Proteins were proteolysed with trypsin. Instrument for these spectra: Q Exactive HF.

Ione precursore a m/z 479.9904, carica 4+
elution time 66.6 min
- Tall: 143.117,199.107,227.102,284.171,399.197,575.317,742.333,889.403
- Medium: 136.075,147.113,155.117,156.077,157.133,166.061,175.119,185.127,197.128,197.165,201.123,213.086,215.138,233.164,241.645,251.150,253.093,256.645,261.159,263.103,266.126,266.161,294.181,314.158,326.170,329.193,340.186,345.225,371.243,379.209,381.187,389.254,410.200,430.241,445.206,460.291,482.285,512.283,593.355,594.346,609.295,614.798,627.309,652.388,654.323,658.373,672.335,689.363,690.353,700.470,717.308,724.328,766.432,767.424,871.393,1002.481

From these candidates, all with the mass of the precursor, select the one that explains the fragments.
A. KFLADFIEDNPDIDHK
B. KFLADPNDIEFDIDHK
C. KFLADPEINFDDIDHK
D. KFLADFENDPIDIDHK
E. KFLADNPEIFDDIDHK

E. Matched b and y ions: 10 for A, 10 for B, 13 for C, 10 for D and 17 for E.

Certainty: 0.99
Matched peaks: 147.113 -> y1, 157.133 -> LA-CO internal, 185.127 -> LA internal, 199.107 -> PE-CO internal, 227.102 -> PE internal, 233.164 -> FL-CO internal, 253.093 -> DH internal, 256.645 -> y4++, 261.159 -> FL internal, 263.103 -> FD internal, 266.161 -> y2-H2O, 284.171 -> y2, 314.158 -> y5++, 340.186 -> PEI internal, 371.243 -> b3-H2O, 381.187 -> y3-H2O, 389.254 -> b3, 399.197 -> y3, 410.200 -> y10+++, 445.206 -> y7++, 460.291 -> b4, 512.283 -> y4, 575.317 -> b5, 609.295 -> y5-H2O, 614.798 -> y10++, 627.309 -> y5, 672.335 -> b6-NH3, 689.363 -> b6, 717.308 -> PEIFDD internal, 724.328 -> y6-H2O, 742.333 -> y6, 871.393 -> y7-H2O, 889.403 -> y7, 1002.481 -> y8
Looks chimeric with: GLIHQPNTSKLPDLINGIHAVR [z=5] - 175.119 -> y1, 345.225 -> y3, 482.285 -> y4, 652.388 -> y6, 766.432 -> y7